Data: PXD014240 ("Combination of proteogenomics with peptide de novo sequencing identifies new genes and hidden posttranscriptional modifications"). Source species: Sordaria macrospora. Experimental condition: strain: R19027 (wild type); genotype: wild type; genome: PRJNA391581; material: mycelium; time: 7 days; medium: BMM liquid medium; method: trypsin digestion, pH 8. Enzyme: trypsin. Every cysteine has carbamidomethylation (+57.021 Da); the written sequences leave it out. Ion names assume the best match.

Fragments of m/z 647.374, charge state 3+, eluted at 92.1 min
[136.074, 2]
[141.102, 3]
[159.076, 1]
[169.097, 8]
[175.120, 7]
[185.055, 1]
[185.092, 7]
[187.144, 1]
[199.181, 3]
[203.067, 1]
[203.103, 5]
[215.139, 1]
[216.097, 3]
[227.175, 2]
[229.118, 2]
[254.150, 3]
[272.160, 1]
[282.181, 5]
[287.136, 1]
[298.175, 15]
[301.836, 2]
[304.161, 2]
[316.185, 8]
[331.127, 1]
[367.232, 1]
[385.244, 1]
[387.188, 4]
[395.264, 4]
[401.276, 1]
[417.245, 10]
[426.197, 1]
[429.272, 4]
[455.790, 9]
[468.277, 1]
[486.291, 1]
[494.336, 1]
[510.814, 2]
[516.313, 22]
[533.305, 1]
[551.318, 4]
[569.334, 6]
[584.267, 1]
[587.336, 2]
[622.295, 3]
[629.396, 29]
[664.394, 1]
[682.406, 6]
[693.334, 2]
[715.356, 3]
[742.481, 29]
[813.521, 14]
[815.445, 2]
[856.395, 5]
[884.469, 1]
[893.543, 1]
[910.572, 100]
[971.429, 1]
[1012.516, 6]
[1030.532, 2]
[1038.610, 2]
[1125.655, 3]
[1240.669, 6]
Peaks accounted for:
ion	m/z
y_1 +R	175.12
y_2 +E	304.16
y_3 +L	417.25
y_4 +V	516.31
y_5 +L	629.40
y_6 +L	742.48
y_7 +A	813.52
y_8 +P	910.57
y_8++	455.79
y_9 +Q	1038.61
y_10 +S	1125.66
y_11 +D	1240.67
b_2 +TT	203.10
b_3 +L	316.19
b_4 +L	429.27
b_5 +G	486.29
b_6 +T	587.34
b_8 +ID	815.45
b_10 +SQ	1030.53
y_2-NH3	287.14
y_8-NH3	893.54
y_9-H2O++	510.81
b_2-H2O	185.09
b_3-H2O	298.18
b_5-H2O	468.28
b_6-H2O	569.33
b_7-H2O	682.41
b_9-H2O	884.47
b_10-H2O	1012.52
a_4	401.28
internal PA-CO	141.10
internal GT	159.08
internal PA	169.10
internal DS-H2O	185.06
internal TL-CO	187.14
internal LL-CO	199.18
internal DS	203.07
internal TL	215.14
internal SQ	216.10
internal LL	227.18
internal ID	229.12
internal LGT-H2O	254.15
internal LGT	272.16
internal PAL	282.18
internal DSQ	331.13
internal TLLG	385.24
internal GTID	387.19
internal PALL	395.26
internal PALLV	494.34
Sequence: TTLLGTIDSQPALLVLER (near certain, 99%)
PTMs: none | Intensity explained: 92% | Bonds covered: 16 of 17 | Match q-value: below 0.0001 | Species: Sordaria macrospora | Order not fixed by the main ion series: none